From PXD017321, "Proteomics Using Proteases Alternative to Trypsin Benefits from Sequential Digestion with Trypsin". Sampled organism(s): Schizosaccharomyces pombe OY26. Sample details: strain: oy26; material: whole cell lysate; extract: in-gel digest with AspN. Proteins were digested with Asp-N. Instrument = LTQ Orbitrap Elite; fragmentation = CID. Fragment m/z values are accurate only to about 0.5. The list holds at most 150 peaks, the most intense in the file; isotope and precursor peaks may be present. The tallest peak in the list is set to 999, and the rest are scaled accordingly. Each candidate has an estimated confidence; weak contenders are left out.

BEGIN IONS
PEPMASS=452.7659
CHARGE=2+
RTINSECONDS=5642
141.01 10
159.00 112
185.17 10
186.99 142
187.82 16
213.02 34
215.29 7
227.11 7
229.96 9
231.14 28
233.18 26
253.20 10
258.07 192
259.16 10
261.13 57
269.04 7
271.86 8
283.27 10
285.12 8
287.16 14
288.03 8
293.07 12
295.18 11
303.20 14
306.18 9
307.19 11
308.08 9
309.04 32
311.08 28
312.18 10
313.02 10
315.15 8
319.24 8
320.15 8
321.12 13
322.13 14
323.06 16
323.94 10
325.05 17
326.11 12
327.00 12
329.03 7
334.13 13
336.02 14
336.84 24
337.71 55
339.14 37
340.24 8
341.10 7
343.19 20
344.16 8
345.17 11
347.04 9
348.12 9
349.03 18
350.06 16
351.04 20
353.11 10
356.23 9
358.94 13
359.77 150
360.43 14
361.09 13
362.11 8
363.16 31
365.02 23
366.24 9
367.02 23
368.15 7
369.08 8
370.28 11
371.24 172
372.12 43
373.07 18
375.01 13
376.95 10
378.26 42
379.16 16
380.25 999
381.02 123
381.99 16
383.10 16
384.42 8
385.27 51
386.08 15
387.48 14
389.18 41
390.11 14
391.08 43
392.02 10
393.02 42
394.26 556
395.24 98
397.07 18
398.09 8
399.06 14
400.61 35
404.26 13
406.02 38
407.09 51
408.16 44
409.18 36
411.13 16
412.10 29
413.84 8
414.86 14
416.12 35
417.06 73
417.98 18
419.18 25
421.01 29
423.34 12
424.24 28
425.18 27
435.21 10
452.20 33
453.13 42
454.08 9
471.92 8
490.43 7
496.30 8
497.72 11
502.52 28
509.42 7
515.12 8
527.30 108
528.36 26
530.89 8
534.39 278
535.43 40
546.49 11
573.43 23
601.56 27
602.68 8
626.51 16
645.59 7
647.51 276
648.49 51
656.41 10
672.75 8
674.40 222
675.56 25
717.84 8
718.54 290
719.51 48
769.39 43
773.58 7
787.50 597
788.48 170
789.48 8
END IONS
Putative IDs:
#1 DAALRFIV	99%
Modified residues: none
Error: -0.6 ppm
Matched intensity: 52%
Backbone bonds with an ion: 6 of 7
From protein: Fatty acid synthase subunit beta (fas1, Q9UUG0)
Protein positions: 1888-1895
Species: Schizosaccharomyces pombe
Measured neutral mass: 903.517 Da
Order taken from the database: D1-A2
Fragment assignments: y2 231.14; y3 378.26; y4 534.39; y5 647.51; y6 718.54; y6²⁺ 359.77; b2 186.99; b3 258.07; b4 371.24; b5 527.30; b6 674.40; b7 787.50; b7²⁺ 394.26; b7-H2O 769.39; a2 159.00; b4 iso1 372.12; y3 iso1 379.16; b5 iso1 528.36; y4 iso1 535.43; y5 iso1 648.49; b6 iso1 675.56; y6 iso1 719.51; b7 iso1 788.48